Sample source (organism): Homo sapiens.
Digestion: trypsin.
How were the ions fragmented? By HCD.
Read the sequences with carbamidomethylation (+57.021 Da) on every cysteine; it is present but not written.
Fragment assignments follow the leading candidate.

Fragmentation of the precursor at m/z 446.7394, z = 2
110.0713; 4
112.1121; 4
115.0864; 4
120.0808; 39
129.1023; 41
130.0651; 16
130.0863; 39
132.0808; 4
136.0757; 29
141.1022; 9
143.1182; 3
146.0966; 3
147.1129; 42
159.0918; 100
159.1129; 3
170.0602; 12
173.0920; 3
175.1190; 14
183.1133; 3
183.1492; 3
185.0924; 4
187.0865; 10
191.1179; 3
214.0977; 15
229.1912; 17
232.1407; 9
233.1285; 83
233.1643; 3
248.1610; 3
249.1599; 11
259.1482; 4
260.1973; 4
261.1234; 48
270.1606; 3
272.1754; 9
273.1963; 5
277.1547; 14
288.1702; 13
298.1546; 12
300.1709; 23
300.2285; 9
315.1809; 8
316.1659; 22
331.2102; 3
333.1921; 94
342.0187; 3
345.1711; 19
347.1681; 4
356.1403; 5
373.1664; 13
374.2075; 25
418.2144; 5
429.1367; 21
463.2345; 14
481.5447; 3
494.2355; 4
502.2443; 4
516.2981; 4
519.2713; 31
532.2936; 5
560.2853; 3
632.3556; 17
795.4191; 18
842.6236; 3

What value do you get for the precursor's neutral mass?
Neutral mass = 2 × (m/z − 1.00728) = 891.464 Da.

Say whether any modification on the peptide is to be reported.
No, there is none to report.

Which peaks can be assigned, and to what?
129.1023 -> y1-H2O, 130.0863 -> y1-NH3, 136.0757 -> imm Y, 147.1129 -> y1, 159.0918 -> imm W, 233.1285 -> a2, 249.1599 -> internal YL-CO, 261.1234 -> b2, 272.1754 -> internal LW-CO, 277.1547 -> internal YL, 300.1709 -> internal LW, 315.1809 -> y2-H2O, 316.1659 -> y2-NH3, 333.1921 -> y2, 345.1711 -> internal WW-CO, 373.1664 -> internal WW, 374.2075 -> b3, 463.2345 -> internal YLW, 502.2443 -> y3-NH3, 519.2713 -> y3, 532.2936 -> a4, 560.2853 -> b4, 632.3556 -> y4, 795.4191 -> y5

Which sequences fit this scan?
1) PYLWWK, probability 99%

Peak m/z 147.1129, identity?
That's y1 at m/z 147.1129, in other words the last residue (K), charge 1+.

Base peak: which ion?
m/z 159.0918 is imm W: the immonium ion of tryptophan.

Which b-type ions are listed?
b2, b3 and b4.

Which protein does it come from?
Very long chain fatty acid elongase 5 (ELOVL5, Q9NYP7), residues 194 to 199; number of other genes with the same peptide: 1.